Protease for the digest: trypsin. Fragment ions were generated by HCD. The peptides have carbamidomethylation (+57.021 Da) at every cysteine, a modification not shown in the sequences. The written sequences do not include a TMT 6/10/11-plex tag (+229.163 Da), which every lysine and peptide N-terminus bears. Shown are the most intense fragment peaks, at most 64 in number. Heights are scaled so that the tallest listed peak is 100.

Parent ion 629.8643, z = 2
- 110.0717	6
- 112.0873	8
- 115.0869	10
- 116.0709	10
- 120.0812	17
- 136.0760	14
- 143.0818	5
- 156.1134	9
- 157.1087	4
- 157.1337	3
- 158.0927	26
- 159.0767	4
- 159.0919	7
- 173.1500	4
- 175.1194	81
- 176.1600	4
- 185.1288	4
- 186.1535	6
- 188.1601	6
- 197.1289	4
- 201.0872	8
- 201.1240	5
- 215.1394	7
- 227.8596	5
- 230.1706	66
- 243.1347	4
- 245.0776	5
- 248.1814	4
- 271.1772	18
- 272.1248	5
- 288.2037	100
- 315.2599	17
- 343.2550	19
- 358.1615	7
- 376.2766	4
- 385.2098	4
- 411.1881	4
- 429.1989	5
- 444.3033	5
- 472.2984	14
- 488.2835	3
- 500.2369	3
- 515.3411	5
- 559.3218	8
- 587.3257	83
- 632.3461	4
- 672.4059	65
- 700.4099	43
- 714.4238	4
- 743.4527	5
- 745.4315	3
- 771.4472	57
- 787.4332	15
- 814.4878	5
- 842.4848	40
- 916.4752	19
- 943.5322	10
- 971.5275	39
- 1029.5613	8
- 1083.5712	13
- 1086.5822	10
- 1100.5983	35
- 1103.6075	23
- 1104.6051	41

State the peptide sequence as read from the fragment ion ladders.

The neutral mass calculated from the precursor m/z 629.8643 and charge 2+ is 1257.714 Da.

The y series goes from the C-terminus, and its starting value is water plus a proton (19.018):
y1 175.1194: +156.1016 = R
y2 288.2037: +113.0843 = L/I
y4 488.2835: +200.0798 = a gap, perhaps A + E
y5 559.3218: +71.0383 = A
y6 672.4059: +113.0841 = L/I
y7 787.4332: +115.0273 = D
y8 916.4752: +129.0420 = E
What is left from the last y ion to MH+: 342.25 = L/I with the terminal +229.16

The b ions, taken from the N-terminus, build up from a proton (1.007):
b1 343.2550: +342.2477 = L/I with the terminal +229.16
b2 472.2984: +129.0434 = E
b3 587.3257: +115.0273 = D
b4 700.4099: +113.0842 = L/I
b5 771.4472: +71.0373 = A
b6 842.4848: +71.0376 = A
b7 971.5275: +129.0427 = E
Interval from the last b ion to the full peptide (MH+ less H2O): 269.18 = a gap, perhaps L/I + R

Peptide matched to the spectrum: LEDLAAEIR, computed mass 1257.713 Da. The masses do not tell L from I, so that choice is not read from the ladders.

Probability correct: 0.99
Fragment assignments: 288.2037 [y2], 587.3257 [b3], 175.1194 [y1], 230.1706 [tag ion], 672.4059 [y6], 771.4472 [b5], 700.4099 [b4], 842.4848 [b6], 971.5275 [b7], 158.0927 [y1-17], 343.2550 [b1], 916.4752 [y8], 271.1772 [y2-17], 315.2599 [a1], 787.4332 [y7], 472.2984 [b2], 115.0869 [AA-28 internal], 943.5322 [a7], 112.0873 [R-17 immonium], 559.3218 [y5], 201.0872 [AE internal], 215.1394 [EI-28 internal], 358.1615 [EDL internal], 814.4878 [a6], 245.0776 [ED internal], 743.4527 [a5], 444.3033 [a2], 429.1989 [EDLA internal], 272.1248 [AAE internal], 143.0818 [AA internal], 243.1347 [EI internal], 157.1087 [y1-18], 385.2098 [LAAE internal], 185.1288 [LA internal], 488.2835 [y4], 157.1337 [LA-28 internal]